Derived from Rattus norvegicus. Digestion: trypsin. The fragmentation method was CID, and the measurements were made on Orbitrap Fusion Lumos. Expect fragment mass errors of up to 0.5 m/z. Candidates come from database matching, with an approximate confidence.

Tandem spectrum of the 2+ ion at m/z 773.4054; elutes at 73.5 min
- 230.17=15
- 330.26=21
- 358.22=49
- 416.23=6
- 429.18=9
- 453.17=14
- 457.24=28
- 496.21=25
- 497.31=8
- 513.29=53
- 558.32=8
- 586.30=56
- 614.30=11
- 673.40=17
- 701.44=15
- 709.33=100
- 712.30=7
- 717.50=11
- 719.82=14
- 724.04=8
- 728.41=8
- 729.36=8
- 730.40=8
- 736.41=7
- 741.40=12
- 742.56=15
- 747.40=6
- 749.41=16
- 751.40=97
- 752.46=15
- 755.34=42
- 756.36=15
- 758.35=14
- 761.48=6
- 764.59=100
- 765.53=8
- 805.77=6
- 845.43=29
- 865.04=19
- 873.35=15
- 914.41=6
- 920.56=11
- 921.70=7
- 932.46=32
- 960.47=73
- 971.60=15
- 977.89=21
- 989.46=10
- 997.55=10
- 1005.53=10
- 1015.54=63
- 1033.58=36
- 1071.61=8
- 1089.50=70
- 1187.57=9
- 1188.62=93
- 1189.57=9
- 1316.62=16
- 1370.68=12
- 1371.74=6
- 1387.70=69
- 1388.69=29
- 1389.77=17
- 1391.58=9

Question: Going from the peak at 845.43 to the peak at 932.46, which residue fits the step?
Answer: The difference is 87.03, which corresponds to serine (S), residue mass 87.03.

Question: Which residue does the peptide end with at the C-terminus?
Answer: R = arginine.

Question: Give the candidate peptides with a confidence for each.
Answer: (tmt)-QVESTASTPGPSR
ID confidence: near certain, 99%

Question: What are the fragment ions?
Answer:
y4: 416.23
y5 +P: 513.29
y6 +T: 614.30
y7 +S: 701.44
y9 +TA: 873.35
y10 +S: 960.47
y11 +E: 1089.50
y12 +V: 1188.62
b1 +(tmt)-Q: 358.22
b2 +V: 457.24
b3 +E: 586.30
b4 +S: 673.40
b6 +TA: 845.43
b7 +S: 932.46
b8 +T: 1033.58
b10 +PG: 1187.57
y5-NH3: 496.21
y8-NH3: 755.34
b7-H2O: 914.41
b8-H2O: 1015.54
a1: 330.26
a3: 558.32
a8: 1005.53
precursor-H2O^2+: 764.59
y5-NH3 iso1: 497.31
y12 iso1: 1189.57

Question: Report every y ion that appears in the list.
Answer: y4, y5, y6, y7, y9, y10, y11 and y12.